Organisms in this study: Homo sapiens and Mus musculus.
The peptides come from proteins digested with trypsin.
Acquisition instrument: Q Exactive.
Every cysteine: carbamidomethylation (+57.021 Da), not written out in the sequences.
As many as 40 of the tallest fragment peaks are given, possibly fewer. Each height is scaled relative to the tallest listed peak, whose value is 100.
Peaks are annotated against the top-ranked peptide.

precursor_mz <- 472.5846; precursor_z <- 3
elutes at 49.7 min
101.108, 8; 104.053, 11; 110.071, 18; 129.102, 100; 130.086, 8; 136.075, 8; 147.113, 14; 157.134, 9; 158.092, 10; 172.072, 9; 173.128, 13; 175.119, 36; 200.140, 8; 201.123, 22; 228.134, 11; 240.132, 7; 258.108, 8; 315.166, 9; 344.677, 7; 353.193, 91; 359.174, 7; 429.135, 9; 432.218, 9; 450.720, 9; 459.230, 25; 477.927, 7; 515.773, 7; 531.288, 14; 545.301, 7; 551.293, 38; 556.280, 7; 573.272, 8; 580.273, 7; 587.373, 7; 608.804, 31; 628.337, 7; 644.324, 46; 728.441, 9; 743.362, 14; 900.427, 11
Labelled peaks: a1 at 101.108 | immonium Y at 136.075 | y1-NH3 at 158.092 | y1 at 175.119 | b2 at 200.140 | int AN[Deamidated]A at 258.108 | b3 at 315.166 | y6-NH3^2+ at 344.677 | y6^2+ at 353.193 | y8-NH3^2+ at 450.720 | y8^2+ at 459.230 | y9^2+ at 515.773 | y10^2+ at 551.293 | y11^2+ at 608.804 | y12^2+ at 644.324 | y8-NH3 at 900.427
Sequence: KAN[Deamidated]AIPDGPRGYR (secure, 98%)
Modifications: deamidation on N3 | Elemental formula: C61H98N20O19 | Matched intensity: 51% | Backbone bonds with an ion: 7 of 12 | Observed mass: 1414.732 Da | Order not shown by the fragments: P6-D7, G8-Y12